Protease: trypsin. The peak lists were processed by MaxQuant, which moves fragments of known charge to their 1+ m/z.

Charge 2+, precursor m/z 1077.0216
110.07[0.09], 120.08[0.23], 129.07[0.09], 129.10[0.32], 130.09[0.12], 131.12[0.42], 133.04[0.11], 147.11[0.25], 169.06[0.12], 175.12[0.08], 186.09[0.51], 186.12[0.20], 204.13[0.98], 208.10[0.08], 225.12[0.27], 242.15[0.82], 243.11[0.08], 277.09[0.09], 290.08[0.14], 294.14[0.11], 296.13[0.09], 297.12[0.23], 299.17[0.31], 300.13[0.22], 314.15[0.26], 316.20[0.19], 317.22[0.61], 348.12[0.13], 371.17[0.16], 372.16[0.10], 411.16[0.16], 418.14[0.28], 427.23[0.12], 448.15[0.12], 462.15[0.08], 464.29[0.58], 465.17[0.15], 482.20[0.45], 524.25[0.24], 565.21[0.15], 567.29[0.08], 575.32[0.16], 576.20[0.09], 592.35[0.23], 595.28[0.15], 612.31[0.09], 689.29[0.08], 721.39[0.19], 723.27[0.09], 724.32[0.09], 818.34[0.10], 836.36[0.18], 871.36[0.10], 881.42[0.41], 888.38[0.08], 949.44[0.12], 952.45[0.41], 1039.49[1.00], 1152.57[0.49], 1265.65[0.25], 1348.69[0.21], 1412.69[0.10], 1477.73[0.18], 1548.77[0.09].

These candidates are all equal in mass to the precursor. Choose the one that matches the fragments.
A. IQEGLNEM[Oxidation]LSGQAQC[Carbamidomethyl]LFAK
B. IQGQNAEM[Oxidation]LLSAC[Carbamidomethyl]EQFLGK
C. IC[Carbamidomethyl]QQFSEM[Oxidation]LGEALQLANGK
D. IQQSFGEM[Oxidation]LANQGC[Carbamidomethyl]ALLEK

B, i.e. IQGQNAEM[Oxidation]LLSAC[Carbamidomethyl]EQFLGK. b and y ions with a match: 2 for A, 17 for B, 2 for C and 2 for D.

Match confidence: 99%
Matched peaks: imm. F = 120.08, y1-H2O+ = 129.10, y1-NH3+ = 130.09, imm. C(cam) = 133.04, y1+ = 147.11, internal QG = 186.09, y2-H2O+ = 186.12, y2+ = 204.13, b2-NH3+ = 225.12, b2+ = 242.15, internal QN = 243.11, internal EM[Oxidation] = 277.09, internal C[Carbamidomethyl]E = 290.08, b3+ = 299.17, internal GQN = 300.13, internal QGQ = 314.15, y3+ = 317.22, internal AEM[Oxidation] = 348.12, internal GQNA = 371.17, internal C[Carbamidomethyl]EQ = 418.14, b4+ = 427.23, internal SAC[Carbamidomethyl]E = 448.15, y4+ = 464.29, b5-NH3+ = 524.25, internal C[Carbamidomethyl]EQF = 565.21, y5+ = 592.35, b6-NH3+ = 595.28, b6+ = 612.31, y6+ = 721.39, b8-NH3+ = 871.36, y7+ = 881.42, b8+ = 888.38, y8+ = 952.45, y9+ = 1039.49, y10+ = 1152.57, y11+ = 1265.65, y12-CH4SO+ = 1348.69, y12+ = 1412.69, y13-CH4SO+ = 1477.73, y14-CH4SO+ = 1548.77